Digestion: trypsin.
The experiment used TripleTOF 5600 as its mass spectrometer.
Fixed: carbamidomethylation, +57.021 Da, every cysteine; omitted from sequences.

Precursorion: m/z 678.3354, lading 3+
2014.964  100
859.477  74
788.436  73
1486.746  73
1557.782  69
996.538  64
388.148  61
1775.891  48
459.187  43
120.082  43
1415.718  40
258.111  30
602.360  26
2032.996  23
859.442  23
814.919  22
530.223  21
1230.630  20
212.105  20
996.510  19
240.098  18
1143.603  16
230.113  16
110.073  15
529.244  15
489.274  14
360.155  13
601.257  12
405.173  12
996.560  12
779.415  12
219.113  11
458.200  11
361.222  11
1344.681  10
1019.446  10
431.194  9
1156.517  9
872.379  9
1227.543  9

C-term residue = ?
Arginine, written R.

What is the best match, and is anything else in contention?
QEFAAAANSFHAWLQSVR
How sure: confident, 99%
Could also be: none

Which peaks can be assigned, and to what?
110.07: Imm-H
120.08: Imm-F
219.11: internal-FA
230.11: a2
240.10: b2-18
258.11: b2
361.22: y3
388.15: b3-17
405.17: b3
458.20: b4-18
459.19: b4-17
489.27: y4
529.24: b5-18
530.22: b5-17
601.26: b6-17
602.36: y5
779.42: y14^2+
788.44: y6
814.92: y15^2+
859.48: y7
872.38: b9-18
996.54: y8
1019.45: b10-18
1143.60: y9
1156.52: b11-18
1227.54: b12-18
1230.63: y10
1344.68: y11
1415.72: y12
1486.75: y13
1557.78: y14
1775.89: y16
2033.00: parent